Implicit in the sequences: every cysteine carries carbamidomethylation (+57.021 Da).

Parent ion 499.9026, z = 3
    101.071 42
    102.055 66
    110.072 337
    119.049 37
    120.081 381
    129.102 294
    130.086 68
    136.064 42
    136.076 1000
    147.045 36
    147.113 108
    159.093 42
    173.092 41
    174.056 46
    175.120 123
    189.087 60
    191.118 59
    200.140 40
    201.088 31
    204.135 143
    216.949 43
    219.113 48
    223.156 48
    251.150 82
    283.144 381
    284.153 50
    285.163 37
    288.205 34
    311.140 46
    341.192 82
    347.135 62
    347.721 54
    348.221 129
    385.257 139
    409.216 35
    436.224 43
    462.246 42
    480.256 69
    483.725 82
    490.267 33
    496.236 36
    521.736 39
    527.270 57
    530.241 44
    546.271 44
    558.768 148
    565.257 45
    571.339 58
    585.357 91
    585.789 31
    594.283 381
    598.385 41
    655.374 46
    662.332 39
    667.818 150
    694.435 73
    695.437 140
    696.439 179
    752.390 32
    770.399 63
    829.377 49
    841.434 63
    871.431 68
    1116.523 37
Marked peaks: {"y1": 147.113, "y2": 204.135, "y3": 341.192, "y4": 527.270, "y5": 655.374, "y6": 770.399, "y7": 841.434, "y9": 1116.523, "y9 2+": 558.768, "y10 2+": 594.283, "y11 2+": 667.818, "b2": 311.140, "y1-H2O": 129.102, "y1-NH3": 130.086, "y6-H2O": 752.390, "y8-NH3 2+": 521.736, "a2": 283.144, "int FA-CO": 191.118, "int FA": 219.113, "int AGW(diox)": 347.135, "immonium H": 110.072, "immonium F": 120.081, "immonium Y": 136.076, "immonium W": 159.093}
Leading candidate: YFAGW(diox)ADKWHGK [90%]
Calculated mass: 1496.6837 Da | Mass error: +1.5 ppm | Share of listed intensity explained: 63% | Cleavages seen: 10 of 11 | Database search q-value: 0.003 | Source protein: Aldehyde dehydrogenase X, mitochondrial (Aldh1b1, Q9CZS1) | Neutral mass: 1496.686 Da | Order not fixed by the main ion series: G4-W5

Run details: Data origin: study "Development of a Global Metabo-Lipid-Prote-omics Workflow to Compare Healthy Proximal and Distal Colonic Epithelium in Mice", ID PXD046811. Material from Mus musculus was analysed. Sample details: genotype: wild type; health: healthy. Cleavage enzyme: trypsin. Spectra were recorded on Q Exactive HF-X using HCD fragmentation.